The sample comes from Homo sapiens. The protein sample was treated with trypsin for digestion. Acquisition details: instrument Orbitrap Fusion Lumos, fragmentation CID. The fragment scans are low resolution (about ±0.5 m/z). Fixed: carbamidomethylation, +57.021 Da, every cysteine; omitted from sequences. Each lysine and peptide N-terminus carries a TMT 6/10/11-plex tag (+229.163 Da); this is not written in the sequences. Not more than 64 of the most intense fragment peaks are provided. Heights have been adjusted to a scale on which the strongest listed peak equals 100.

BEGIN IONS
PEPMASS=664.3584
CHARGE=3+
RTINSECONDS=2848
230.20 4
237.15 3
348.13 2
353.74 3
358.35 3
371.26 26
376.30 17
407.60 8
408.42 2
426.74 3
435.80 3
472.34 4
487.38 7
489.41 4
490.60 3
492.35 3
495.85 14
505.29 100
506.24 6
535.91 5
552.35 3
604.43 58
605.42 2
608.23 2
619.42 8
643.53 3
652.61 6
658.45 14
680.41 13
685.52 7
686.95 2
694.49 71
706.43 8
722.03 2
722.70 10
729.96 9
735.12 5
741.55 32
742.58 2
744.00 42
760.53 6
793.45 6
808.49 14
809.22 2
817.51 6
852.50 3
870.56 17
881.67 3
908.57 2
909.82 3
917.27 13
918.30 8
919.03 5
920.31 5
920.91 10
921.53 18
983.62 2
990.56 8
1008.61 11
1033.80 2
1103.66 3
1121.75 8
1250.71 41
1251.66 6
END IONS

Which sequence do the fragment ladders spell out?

For precursor m/z 664.3584 and charge 3+: neutral mass 1990.053 Da.

y ladder from the C-terminus, baseline water + proton = 19.018:
y1 376.30: +357.28 = K(+229.16)
y3 604.43: +228.13 = maybe D + L/I, or E + V, or M + P, or N + N; order not shown
y4 741.55: +137.12 = H
y5 870.56: +129.01 = E
y6 983.62: +113.06 = L/I
Gap from the last y ion to MH+: 1007.44 = a stretch that the mass alone does not identify

The b series goes from the N-terminus, and its starting value is a proton (1.007):
b2 472.34: +471.33 = maybe E + L/I, or N + Q, after taking off the terminal +229.16; order not shown
b3 619.42: +147.08 = F
b4 706.43: +87.01 = S
b5 793.45: +87.02 = S
b6 921.53: +128.08 = Q
b7 1008.61: +87.08 = S
b8 1121.75: +113.14 = L/I
b9 1250.71: +128.96 = E

Sequence with mass gaps: [471.33]FSSQSLEH[228.13]K. Each L may be isoleucine.

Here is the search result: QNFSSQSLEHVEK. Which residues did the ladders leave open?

471.33 Da is [TMT6plex]-QN, whose residues add up to 471.264.
228.13 Da is VE, whose residues add up to 228.111.
Its calculated mass is 1990.053 Da, and the precursor gives 1990.053.

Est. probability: 99%
Peak assignments: 371.26 (y4^2), 376.30 (y1), 435.80 (y5^2), 472.34 (b2), 487.38 (y2-H2O), 492.35 (y6^2), 495.85 (b7-H2O^2), 535.91 (y7^2), 552.35 (b8-H2O^2), 604.43 (y3), 605.42 (y3 M+1), 619.42 (b3), 643.53 (y9^2), 658.45 (p-H2O^3), 686.95 (y10^2), 694.49 (b10^2), 706.43 (b4), 741.55 (y4), 742.58 (y4 M+1), 744.00 (b11^2), 760.53 (y11^2), 793.45 (b5), 808.49 (b12^2 or y12-H2O^2), 817.51 (y12^2), 852.50 (y5-H2O), 870.56 (y5), 921.53 (b6), 983.62 (y6), 990.56 (b7-H2O), 1008.61 (b7), 1103.66 (b8-H2O), 1121.75 (b8), 1250.71 (b9), 1251.66 (b9 M+1)